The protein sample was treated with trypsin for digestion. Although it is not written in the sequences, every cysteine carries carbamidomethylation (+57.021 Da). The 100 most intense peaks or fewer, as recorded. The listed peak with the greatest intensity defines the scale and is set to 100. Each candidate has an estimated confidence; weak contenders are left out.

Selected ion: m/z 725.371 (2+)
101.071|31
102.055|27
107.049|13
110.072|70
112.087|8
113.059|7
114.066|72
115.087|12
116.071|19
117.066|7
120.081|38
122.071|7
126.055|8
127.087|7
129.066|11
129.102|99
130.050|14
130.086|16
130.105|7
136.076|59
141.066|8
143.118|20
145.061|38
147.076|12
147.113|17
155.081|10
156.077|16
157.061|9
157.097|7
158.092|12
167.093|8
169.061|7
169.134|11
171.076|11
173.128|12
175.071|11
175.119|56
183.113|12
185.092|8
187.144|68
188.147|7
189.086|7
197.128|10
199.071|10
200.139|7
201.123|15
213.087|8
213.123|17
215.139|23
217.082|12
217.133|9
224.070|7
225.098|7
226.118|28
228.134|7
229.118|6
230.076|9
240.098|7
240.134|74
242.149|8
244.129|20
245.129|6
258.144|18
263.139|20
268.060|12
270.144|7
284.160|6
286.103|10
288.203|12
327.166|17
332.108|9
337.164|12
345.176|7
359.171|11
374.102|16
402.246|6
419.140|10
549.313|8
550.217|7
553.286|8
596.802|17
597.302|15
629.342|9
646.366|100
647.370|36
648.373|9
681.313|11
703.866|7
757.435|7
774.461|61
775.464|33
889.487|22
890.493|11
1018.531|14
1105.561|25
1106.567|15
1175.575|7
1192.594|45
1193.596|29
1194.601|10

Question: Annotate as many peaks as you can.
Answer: {"175.12": "y1", "288.20": "y2", "402.25": "y3", "549.31": "y4", "646.37": "y5", "774.46": "y6", "889.49": "y7", "1018.53": "y8", "1105.56": "y9", "553.29": "y9 2+", "1192.59": "y10", "596.80": "y10 2+", "145.06": "b1", "258.14": "b2", "345.18": "b3", "158.09": "y1-NH3", "629.34": "y5-NH3", "757.44": "y6-NH3", "1175.58": "y10-NH3", "240.13": "b2-H2O", "327.17": "b3-H2O", "117.07": "a1", "332.11": "SED internal", "359.17": "PFN internal", "419.14": "SSED internal", "102.06": "imm E", "112.09": "imm R-NH3", "120.08": "imm F", "597.30": "y10 2+ M+1", "647.37": "y5 M+1", "648.37": "y5 M+2", "775.46": "y6 M+1", "890.49": "y7 M+1", "1106.57": "y9 M+1", "1193.60": "y10 M+1", "1194.60": "y10 M+2"}

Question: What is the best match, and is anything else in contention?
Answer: [+43.0058]-TISSEDKPFNLR - 0.90

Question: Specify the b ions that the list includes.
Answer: b1, b2 and b3.

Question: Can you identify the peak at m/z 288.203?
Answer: m/z: 288.203 | Ion: y2 | Description: the last 2 residues (LR), charge 1+

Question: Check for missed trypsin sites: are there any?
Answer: No, none.